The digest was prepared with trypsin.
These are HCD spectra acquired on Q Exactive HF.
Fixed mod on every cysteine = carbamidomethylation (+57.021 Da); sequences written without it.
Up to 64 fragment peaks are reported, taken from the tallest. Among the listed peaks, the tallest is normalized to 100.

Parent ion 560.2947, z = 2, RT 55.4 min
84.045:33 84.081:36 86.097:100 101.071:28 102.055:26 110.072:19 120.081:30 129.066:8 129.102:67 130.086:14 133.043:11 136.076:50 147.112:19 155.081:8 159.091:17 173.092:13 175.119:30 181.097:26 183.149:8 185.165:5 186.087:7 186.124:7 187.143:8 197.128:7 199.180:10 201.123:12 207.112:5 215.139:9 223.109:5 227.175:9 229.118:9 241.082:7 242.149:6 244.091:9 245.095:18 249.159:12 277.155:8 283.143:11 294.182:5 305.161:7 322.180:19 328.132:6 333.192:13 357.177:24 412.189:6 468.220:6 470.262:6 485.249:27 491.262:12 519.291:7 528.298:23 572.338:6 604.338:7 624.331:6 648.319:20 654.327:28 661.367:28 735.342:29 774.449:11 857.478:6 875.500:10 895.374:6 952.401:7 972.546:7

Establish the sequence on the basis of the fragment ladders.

Precursor record: m/z 560.2947 | charge 2+ | neutral mass 1118.575 Da.

We read the y series from the C-terminus, starting from water plus a proton (19.018):
y1 147.112: +128.094 = K
y2 333.192: +186.080 = W
y4 491.262: +158.070 = a gap that could be A + S, or G + T
y5 604.338: +113.076 = L/I
y6 661.367: +57.029 = G
y7 774.449: +113.082 = L/I
y8 875.500: +101.051 = T
y9 972.546: +97.046 = P
Last y -> MH+ (whole peptide): 147.04 = M(+15.99)

These singly charged ions give only part of the sequence: M[Oxidation]PTLGL[gap 158.070]WK. Mass does not tell L from I, so L stands for either.

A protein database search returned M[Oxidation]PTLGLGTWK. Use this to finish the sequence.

158.070 = GT (calculated 158.069)
Its calculated mass is 1118.579 Da, and the precursor gives 1118.575.

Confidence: 99%
Peak assignments: 84.081 [imm. K-NH3]; 86.097 [imm. L/I]; 129.102 [y1-H2O]; 130.086 [y1-NH3]; 147.112 [y1]; 159.091 [imm. W]; 181.097 [b2-CH4SO]; 245.095 [b2]; 322.180 [y6-H2O++]; 328.132 [b3-H2O]; 333.192 [y2]; 491.262 [y4]; 528.298 [p-CH4SO++]; 604.338 [y5]; 661.367 [y6]; 774.449 [y7]; 857.478 [y8-H2O]; 875.500 [y8]; 972.546 [y9]